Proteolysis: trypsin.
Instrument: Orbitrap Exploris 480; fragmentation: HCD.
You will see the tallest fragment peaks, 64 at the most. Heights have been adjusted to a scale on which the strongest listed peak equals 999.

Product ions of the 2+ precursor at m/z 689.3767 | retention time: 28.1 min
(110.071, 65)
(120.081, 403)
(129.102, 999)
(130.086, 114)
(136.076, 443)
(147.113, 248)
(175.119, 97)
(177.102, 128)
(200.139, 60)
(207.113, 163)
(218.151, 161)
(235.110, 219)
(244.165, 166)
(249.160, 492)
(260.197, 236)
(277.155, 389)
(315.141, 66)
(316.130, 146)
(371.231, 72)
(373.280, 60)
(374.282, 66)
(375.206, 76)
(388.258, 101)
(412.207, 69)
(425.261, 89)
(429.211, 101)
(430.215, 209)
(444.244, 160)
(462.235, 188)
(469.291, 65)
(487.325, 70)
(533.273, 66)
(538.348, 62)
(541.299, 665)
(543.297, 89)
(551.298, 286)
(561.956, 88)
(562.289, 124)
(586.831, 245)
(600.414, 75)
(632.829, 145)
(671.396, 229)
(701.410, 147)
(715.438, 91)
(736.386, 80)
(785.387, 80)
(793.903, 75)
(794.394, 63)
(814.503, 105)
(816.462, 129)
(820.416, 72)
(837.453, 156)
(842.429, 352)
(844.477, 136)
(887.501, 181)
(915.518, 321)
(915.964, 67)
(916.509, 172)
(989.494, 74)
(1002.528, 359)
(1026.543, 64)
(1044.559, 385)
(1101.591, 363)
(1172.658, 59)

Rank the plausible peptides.
LYVDAKFPPEAK
Chance of being right: 99%

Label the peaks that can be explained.
147.113 = y1, 218.151 = y2, 444.244 = y4, 541.299 = y5, 816.462 = y7, 887.501 = y8, 1002.528 = y9, 1101.591 = y10, 551.298 = y10^2, 632.829 = y11^2, 277.155 = b2, 562.289 = b5, 837.453 = b7, 129.102 = y1-H2O, 130.086 = y1-NH3, 200.139 = y2-H2O, 820.416 = b7-NH3, 249.160 = a2, 462.235 = internal DAKF, 120.081 = immonium F, 136.076 = immonium Y